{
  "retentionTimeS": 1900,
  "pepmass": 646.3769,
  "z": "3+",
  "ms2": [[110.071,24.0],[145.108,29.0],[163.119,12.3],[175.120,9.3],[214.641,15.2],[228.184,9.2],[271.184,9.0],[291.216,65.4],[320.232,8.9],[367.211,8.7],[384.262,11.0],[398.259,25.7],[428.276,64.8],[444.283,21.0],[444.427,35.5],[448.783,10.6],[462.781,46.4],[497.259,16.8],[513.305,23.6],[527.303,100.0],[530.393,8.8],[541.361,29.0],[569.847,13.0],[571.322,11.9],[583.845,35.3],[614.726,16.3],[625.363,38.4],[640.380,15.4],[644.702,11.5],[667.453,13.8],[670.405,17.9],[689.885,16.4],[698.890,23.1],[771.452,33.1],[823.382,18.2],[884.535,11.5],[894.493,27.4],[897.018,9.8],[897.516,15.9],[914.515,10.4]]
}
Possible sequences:
  [iTRAQ4plex]-IK[iTRAQ4plex]HQEELTELHK[iTRAQ4plex], 99%
PTMs: an iTRAQ 4-plex tag on the N-terminus, an iTRAQ 4-plex tag on K2 and an iTRAQ 4-plex tag on K12
Calculated mass: 1936.1107 Da
Precursor mass error: -1.0 ppm
Backbone bonds with an ion: 10 of 11
From protein: Autophagy-related protein 16-1 (ATG16L1, Q676U5)
Measured neutral mass: 1936.109 Da
Order not shown by the fragments: I1-K2
Peaks accounted for: 110.071 = Imm-H, 145.108 = tag ion, 214.641 = y2++, 271.184 = y3++, 291.216 = y1, 398.259 = b4++, 428.276 = y2, 462.781 = b5++, 527.303 = b6++, 530.393 = b2, 541.361 = y3, 583.845 = b7++, 625.363 = b8-H2O++, 640.380 = p-H2O+++, 667.453 = b3, 670.405 = y4, 689.885 = b9-H2O++, 698.890 = b9++, 771.452 = y5, 884.535 = y6

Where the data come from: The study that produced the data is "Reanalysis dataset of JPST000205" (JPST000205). Sample organism: Homo sapiens. Recorded for this sample: strain: HCT116; material: cells; health: colorectal cancer; itraq mix: metastatic clone (116, 117) vs non-metastatic parent clone (114, 115). The peptides result from digestion with trypsin. Recorded on LTQ Orbitrap Velos.